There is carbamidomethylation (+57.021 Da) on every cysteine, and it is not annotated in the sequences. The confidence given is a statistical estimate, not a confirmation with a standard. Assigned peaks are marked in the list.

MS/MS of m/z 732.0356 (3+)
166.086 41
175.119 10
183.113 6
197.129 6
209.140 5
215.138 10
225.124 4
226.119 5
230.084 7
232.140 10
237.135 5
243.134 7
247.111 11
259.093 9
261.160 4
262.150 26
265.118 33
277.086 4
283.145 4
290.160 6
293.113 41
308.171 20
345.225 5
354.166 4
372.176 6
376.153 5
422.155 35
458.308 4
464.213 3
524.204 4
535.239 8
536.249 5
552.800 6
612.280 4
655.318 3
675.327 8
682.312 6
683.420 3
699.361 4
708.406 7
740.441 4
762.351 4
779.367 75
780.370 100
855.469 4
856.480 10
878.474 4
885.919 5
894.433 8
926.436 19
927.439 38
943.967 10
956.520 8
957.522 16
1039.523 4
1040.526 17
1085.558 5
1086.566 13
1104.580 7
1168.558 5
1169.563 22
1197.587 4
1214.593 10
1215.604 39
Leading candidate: no peptide assigned

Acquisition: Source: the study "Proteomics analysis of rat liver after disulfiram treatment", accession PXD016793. organism=Rattus norvegicus. Sample conditions: strain: Sprague-Dawley; material: liver; treatment: none (standard diet alone); dose: 0 mg/kg body weight; medium: standard diet; time: 12 weeks. Protein cleavage by trypsin. The instrument in this experiment was Q Exactive; ions were fragmented by HCD.